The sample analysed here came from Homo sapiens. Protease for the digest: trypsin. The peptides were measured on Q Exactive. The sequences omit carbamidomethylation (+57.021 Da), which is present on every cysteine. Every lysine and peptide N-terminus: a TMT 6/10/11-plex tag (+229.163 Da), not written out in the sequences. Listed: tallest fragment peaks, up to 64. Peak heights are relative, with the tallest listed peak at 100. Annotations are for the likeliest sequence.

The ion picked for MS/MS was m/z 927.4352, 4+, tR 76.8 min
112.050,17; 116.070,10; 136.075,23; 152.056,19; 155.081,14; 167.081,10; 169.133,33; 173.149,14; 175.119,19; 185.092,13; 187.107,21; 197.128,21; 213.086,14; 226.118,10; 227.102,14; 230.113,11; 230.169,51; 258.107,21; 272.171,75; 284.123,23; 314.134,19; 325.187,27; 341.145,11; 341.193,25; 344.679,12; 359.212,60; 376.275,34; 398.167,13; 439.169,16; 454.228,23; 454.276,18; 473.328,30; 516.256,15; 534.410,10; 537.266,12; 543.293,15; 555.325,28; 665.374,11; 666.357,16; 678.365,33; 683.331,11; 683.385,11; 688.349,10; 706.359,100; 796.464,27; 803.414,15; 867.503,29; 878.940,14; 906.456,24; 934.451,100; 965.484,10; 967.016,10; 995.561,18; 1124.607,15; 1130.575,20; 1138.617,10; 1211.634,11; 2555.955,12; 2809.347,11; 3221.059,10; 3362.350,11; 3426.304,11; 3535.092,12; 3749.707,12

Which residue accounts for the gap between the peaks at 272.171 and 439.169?
The gap is 166.998, which matches serine (S) with phosphorylation, residue mass 166.998.

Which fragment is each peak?
immonium Y (136.075) | internal PG (155.081) | internal PS-H2O (167.081) | internal PV-CO (169.133) | y1 (175.119) | internal PS (185.092) | internal PV (197.128) | internal PE (227.102) | internal TQ (230.113) | whole tag (230.169) | internal QE (258.107) | y2 (272.171) | internal PGE (284.123) | internal PES (314.134) | internal PVQ (325.187) | y3-H3PO4 (341.193) | b1 (359.212) | internal PGEN (398.167) | y3 (439.169) | internal PVQE (454.228) | y4-H3PO4 (454.276) | b3 (543.293) | y5-H3PO4 (555.325) | a4 (678.365) | internal PVQETQ (683.331) | y6-H3PO4 (683.385) | b4-H2O (688.349) | b4 (706.359) | y7-H3PO4 (796.464) | b5 (803.414) | y8-H3PO4 (867.503) | a6 (906.456) | b6 (934.451) | y8 (965.484) | y9-H3PO4 (995.561) | y10-H3PO4 (1124.607) | b8 (1130.575) | y11-H3PO4 (1211.634)

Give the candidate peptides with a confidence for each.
{"EPSYPMPVQETQAPESPGENSEQALQTLS[Phospho]PR": "99%"}